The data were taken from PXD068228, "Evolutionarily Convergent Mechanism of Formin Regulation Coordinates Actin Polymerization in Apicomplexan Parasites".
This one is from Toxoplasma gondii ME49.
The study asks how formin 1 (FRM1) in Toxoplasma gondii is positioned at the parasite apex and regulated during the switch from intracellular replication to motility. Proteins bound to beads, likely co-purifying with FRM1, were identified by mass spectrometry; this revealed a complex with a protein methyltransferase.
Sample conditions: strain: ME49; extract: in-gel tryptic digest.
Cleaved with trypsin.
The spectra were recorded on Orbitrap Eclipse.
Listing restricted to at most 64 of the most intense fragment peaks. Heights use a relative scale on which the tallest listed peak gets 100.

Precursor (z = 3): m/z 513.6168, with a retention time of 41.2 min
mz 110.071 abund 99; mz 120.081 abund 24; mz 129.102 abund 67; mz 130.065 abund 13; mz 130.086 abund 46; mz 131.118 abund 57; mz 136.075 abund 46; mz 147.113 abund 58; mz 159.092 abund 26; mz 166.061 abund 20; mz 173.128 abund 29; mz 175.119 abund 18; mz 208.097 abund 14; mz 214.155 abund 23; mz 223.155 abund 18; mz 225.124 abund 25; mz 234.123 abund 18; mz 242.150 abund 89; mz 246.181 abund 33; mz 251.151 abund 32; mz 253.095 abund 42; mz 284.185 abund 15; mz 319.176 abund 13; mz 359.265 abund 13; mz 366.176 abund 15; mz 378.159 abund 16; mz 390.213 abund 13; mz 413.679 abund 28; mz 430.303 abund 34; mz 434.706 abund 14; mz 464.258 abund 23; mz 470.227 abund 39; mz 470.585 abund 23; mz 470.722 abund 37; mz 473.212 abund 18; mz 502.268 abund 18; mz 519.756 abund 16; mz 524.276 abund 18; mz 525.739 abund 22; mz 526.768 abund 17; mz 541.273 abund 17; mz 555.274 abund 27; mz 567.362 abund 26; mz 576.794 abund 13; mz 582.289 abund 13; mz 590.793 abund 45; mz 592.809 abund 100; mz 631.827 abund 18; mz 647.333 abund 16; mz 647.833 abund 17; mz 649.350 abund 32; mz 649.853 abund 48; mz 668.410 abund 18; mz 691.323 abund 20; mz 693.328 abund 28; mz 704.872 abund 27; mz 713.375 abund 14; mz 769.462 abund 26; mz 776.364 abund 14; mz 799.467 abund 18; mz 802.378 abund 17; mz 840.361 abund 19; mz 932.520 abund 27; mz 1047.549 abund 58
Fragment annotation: {"110.071": "imm H", "129.102": "y1-H2O", "130.086": "y1-NH3", "136.075": "imm Y", "147.113": "y1", "214.155": "a2", "223.155": "IH-CO internal", "225.124": "b2-NH3", "242.150": "b2", "246.181": "y2", "251.151": "IH internal", "253.095": "HD internal", "284.185": "y5^2", "359.265": "y3", "366.176": "IHD internal", "430.303": "y4", "524.276": "y9^2", "555.274": "b9^2", "567.362": "y5", "590.793": "b10^2", "592.809": "y10^2", "647.333": "b11^2", "647.833": "b11^2 isotope", "649.350": "y11^2", "649.853": "y11^2 isotope", "668.410": "y6", "704.872": "y12-NH3^2", "713.375": "y12^2", "769.462": "y7", "932.520": "y8", "1047.549": "y9"}
Putative peptide: LQIHDYTTHALVK [firm]
Modified residues: none
Precursor error: +2.1 ppm
Intensity explained: 62%
Backbone bonds with an ion: 12 of 12
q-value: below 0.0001
Source protein: Beta'-coat protein (TGME49_235020, S8GEA9)
Protein's organism: Toxoplasma gondii
Neutral mass: 1537.829 Da